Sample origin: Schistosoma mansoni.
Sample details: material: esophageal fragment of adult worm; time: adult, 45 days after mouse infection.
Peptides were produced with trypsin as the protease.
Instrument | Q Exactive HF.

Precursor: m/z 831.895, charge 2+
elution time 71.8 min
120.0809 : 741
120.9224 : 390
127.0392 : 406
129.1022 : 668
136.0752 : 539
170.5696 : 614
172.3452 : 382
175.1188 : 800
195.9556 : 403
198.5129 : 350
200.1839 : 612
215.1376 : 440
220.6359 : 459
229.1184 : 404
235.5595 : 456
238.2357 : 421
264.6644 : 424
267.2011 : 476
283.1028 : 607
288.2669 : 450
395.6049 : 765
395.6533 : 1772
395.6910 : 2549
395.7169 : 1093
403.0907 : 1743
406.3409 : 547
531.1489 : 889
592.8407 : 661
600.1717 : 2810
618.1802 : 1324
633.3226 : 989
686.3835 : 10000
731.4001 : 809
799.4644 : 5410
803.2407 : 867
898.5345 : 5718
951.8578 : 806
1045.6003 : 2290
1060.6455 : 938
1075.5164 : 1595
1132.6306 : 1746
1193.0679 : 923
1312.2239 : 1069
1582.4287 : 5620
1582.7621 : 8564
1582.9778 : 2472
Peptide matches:
  C[Pyro-carbamidomethyl]SGDQSFVIPTAEIR [moderate, 70%]
  something else [very weak, 30%]
Measured neutral mass: 1661.775 Da
Assignments: 175.1188: y1+; 686.3835: y6+; 799.4644: y7+; 898.5345: y8+; 1045.6003: y9+; 1132.6306: y10+; 403.0907: b4+; 531.1489: b5+; 618.1802: b6+; 600.1717: b6-H2O+; 120.0809: imm(F)